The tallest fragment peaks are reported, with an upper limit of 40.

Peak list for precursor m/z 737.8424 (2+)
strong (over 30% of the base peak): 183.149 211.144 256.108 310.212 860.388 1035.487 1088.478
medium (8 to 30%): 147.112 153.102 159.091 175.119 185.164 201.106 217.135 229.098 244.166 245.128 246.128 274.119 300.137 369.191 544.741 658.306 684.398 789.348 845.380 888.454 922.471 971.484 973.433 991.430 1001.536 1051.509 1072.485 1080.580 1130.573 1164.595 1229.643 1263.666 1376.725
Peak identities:
175.119	y1 +R
658.306	y5
789.348	y6 +M
860.388	y7 +A
991.430	y8 +M
1088.478	y9 +P
544.741	y9++
274.119	b2 +WS
973.433	y8-H2O
256.108	b2-H2O
369.191	b3-H2O
246.128	a2
300.137	internal PMA
159.091	imm(W)
Proposed peptides:
- WSLPMAMSVC[+57.0215]HR: 0.99
PTMs: carbamidomethylation on C10
Molecular formula: C63H99N19O16S3
Mass error: +1.6 ppm
Bonds covered: 7 of 11
Protein match: Succinate dehydrogenase cytochrome b560 subunit, mitochondrial (Sdhc, F7FI92)
Protein positions: 61-72
Organism: Rattus norvegicus
Precursor neutral mass: 1473.670 Da
Residues whose order the peaks leave open: W1-S2, S8-H11

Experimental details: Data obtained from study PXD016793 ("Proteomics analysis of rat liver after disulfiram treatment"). Species sampled: Rattus norvegicus. Sample conditions: strain: Sprague-Dawley; material: liver; treatment: disulfiram; dose: 100 mg/kg body weight; medium: standard diet; time: 12 weeks. Enzyme used for proteolysis: trypsin. The fragmentation method was HCD, and the measurements were made on Q Exactive.